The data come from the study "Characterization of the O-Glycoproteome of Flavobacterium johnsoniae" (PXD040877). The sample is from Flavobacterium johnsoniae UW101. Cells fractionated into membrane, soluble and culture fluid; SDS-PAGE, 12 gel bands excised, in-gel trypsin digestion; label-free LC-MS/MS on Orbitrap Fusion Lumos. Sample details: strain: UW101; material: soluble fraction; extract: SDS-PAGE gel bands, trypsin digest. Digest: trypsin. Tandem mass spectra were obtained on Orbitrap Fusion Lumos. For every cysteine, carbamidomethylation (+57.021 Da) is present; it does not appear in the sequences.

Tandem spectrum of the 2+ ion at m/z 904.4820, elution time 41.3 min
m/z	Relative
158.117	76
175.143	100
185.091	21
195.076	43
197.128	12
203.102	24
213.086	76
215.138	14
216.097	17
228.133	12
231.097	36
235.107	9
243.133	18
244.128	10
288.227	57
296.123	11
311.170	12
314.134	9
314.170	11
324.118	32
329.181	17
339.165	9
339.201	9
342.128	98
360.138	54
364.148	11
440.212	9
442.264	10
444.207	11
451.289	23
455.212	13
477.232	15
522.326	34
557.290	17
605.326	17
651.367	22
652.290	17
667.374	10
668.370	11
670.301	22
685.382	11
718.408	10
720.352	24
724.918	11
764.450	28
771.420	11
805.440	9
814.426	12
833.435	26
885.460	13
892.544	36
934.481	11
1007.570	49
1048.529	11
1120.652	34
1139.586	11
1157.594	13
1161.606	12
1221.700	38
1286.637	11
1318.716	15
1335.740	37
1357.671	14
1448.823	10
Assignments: none
Top hit: none found
Observed mass: 1806.949 Da